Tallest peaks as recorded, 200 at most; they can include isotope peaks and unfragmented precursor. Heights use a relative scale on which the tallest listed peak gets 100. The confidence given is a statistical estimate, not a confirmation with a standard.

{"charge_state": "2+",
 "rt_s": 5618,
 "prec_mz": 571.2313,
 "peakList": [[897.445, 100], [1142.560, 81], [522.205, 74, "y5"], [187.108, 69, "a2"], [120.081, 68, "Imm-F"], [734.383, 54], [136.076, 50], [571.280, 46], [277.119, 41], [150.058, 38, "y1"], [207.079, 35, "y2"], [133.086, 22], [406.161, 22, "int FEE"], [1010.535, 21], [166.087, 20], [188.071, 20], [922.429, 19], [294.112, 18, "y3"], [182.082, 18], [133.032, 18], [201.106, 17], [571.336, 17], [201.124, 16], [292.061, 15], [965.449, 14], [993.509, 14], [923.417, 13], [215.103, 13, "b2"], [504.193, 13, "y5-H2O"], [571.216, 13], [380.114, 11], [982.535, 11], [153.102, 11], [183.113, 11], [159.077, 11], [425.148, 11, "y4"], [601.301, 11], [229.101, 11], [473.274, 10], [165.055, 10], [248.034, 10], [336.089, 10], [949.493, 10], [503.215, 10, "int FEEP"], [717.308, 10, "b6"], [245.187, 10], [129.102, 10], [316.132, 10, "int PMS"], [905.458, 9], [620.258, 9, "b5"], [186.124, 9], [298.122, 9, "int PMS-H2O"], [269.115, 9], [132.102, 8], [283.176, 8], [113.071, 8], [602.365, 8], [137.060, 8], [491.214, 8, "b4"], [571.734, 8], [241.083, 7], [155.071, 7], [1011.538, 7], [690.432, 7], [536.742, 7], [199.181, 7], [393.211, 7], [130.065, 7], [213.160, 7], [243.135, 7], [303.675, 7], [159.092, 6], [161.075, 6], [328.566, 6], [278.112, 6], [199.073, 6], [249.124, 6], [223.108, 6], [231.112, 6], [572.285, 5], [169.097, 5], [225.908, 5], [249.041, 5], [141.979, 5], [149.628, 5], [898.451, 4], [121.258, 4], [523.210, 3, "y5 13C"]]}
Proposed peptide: DVFEEPMSGM (high, 99%)
Molecular formula: C48H72N10O18S2; Calculated monoisotopic mass: 1140.4467 Da; Precursor error: +1.1 ppm; Intensity explained: 29%; From protein: STAGA complex 65 subunit gamma (SUPT7L, O94864); Protein positions: 363-372; Species: Homo sapiens

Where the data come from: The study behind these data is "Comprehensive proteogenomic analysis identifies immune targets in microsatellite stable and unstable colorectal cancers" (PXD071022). The sample was taken from Homo sapiens. The sample: material: primary tumor tissue (colon); clinical group: colorectal adenocarcinoma; extract: HLA class I peptides (W6/32 immunoprecipitation). Enzyme: none (no digestion step). Analysis was carried out on Orbitrap Ascend.